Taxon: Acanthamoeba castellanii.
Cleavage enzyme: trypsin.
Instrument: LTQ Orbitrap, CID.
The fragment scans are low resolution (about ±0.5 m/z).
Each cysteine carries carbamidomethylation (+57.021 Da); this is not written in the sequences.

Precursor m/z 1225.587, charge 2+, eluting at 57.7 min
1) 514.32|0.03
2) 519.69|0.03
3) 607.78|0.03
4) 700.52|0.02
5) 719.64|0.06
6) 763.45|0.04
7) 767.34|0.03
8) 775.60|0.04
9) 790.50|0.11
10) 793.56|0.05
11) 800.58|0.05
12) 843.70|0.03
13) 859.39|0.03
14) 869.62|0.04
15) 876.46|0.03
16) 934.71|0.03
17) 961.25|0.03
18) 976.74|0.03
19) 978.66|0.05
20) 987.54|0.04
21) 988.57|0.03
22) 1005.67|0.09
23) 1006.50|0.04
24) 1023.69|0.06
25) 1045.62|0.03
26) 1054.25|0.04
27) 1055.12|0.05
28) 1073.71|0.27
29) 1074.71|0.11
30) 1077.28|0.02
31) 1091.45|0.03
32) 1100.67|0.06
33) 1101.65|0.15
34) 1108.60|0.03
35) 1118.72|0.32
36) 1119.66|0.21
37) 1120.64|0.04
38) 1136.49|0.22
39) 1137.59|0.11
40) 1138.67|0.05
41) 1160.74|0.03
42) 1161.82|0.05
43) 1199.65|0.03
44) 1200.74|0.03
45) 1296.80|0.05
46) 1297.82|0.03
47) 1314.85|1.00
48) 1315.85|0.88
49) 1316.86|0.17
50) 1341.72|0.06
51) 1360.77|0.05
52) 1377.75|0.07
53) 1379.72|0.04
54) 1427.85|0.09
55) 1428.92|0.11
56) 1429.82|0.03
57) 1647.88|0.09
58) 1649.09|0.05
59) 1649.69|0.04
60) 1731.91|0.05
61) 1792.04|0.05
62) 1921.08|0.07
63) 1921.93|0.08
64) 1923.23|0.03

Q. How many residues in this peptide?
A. Number of residues: 23.

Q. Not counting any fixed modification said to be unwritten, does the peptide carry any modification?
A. The answer is no.

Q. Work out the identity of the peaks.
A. 719.64 = y6, 790.50 = y7 +A, 976.74 = y9 +GE, 1073.71 = y10 +P, 1160.74 = y11 +S, 1314.85 = y13 +PG, 1427.85 = y14 +L, 1647.88 = y16 +GY, 1921.08 = y19 +GSE, 961.25 = y19^2, 1054.25 = y20^2 +W, 1023.69 = b9, 1136.49 = b10 +L, 1377.75 = b13 +PGS, 1731.91 = b17, 1199.65 = y12-H2O, 1296.80 = y13-H2O, 1005.67 = b9-H2O, 1118.72 = b10-H2O, 775.60 = a7, 1108.60 = a10, 1006.50 = b9-H2O isotope, 1074.71 = y10 isotope, 1119.66 = b10-H2O isotope, 1137.59 = b10 isotope, 1315.85 = y13 isotope, 1921.93 = y19 isotope

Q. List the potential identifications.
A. ELTWGSEGYLPGSPGEASLTGWR (prob. 99%)

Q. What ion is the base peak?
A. The ion observed at m/z 1314.85 is y13. It represents the last 13 residues (PGSPGEASLTGWR), charge 1+.